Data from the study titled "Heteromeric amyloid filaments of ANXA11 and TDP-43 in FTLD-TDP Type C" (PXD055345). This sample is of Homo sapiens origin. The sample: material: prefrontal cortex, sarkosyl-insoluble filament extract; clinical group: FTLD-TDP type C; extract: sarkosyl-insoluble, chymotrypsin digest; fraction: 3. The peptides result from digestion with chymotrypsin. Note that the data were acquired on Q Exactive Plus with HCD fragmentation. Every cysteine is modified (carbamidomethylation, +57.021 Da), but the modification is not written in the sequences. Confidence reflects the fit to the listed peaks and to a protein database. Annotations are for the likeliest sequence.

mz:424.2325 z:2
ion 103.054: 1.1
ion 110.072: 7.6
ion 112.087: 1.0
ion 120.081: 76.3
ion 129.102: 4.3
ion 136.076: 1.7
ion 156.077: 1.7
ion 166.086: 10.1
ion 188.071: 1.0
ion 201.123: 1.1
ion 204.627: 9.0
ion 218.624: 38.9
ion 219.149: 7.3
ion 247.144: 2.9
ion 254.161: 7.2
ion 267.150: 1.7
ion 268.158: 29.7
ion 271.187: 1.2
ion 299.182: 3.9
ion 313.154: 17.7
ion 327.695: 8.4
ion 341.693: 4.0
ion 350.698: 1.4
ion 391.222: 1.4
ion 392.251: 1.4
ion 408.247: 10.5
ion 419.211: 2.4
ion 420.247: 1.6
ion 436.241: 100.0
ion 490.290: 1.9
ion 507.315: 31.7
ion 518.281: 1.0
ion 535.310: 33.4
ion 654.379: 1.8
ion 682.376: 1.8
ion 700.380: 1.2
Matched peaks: immonium H (110.072); immonium R-NH3 (112.087); immonium F (120.081); y1 (166.086); b4++ (218.624); int(VF-CO) (219.149); int(VF) (247.144); b5++ (268.158); a3 (271.187); b3 (299.182); y2 (313.154); b6++ (341.693); a4 (408.247); b4-NH3 (419.211); b4 (436.241); a5 (507.315); b5-NH3 (518.281); b5 (535.310); a6 (654.379); b6 (682.376)
Candidate: RAAHVFF
Estimated confidence: 98%
Other possibilities: none
Mods: none | Matched intensity: 89% | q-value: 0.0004 | From protein: Syntaxin-binding protein 1 (STXBP1, P61764) | Protein positions: 100-106 | Taxon: Homo sapiens | Neutral mass: 846.450 Da